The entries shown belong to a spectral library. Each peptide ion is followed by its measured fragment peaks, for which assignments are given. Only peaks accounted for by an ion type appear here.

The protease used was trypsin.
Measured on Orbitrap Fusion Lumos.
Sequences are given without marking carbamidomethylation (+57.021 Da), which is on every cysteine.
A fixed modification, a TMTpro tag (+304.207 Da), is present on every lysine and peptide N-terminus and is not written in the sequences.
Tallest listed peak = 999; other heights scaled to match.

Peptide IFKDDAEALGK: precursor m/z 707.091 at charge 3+
305.2139	443	whole tag
390.3046	265	a1
418.2973	728	b1
451.3196	617	y1
508.3413	999	y2
556.8539	257	b4++
565.3621	167	b2
614.3655	780	b5++
621.4252	570	y3
649.8826	214	b6++
692.4616	412	y4
714.4035	369	b7++
714.9059	570	b7++ 13C
749.9214	475	b8++
806.4642	296	b9++
821.5054	265	y5
851.4807	275	y10++
892.5407	437	y6
1122.5927	113	y8
1123.5961	122	y8 13C
1427.8060	107	b7
1428.8048	118	b7 13C
Estimated confidence: confident

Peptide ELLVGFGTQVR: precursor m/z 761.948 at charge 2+
175.1185	459	y1
257.1601	78	y2-NH3
287.1343	77	int(GTQ)
305.2138	176	whole tag
385.2190	81	y3-NH3
406.2615	182	a1
434.2571	999	b1
519.3461	99	a2
547.3405	785	b2
560.3143	175	y5
632.4334	80	a3
660.4254	871	b3
707.3832	164	y6
747.3752	173	y7-NH3
752.9435	220	p-H2O++
759.4924	670	b4
764.4026	679	y7
816.5168	480	b5
846.4490	76	y8-NH3
863.4710	599	y8
935.5883	82	a6
963.5790	222	b6
976.5566	530	y9
1020.6077	149	b7
1089.6399	981	y10
1103.6370	89	b8-H2O
1121.6497	91	b8
Estimated confidence: confident

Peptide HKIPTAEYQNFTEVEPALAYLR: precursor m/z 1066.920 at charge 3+
437.7910	789	b2++
442.2717	459	b1
494.3310	950	b3++
593.3785	293	b5++
693.4244	746	b7++
774.9593	381	b8++
803.4728	999	y7
838.9819	358	b9++
896.0046	462	b10++
932.5175	316	y8
969.5341	255	b11++
987.6632	367	b3
1011.5546	255	b12-NH3++
1160.6249	521	y10
1261.6776	493	y11
1262.6770	509	y11 13C
1408.7515	330	y12
1522.7906	597	y13
1633.8427	265	y14-NH3
Estimated confidence: confident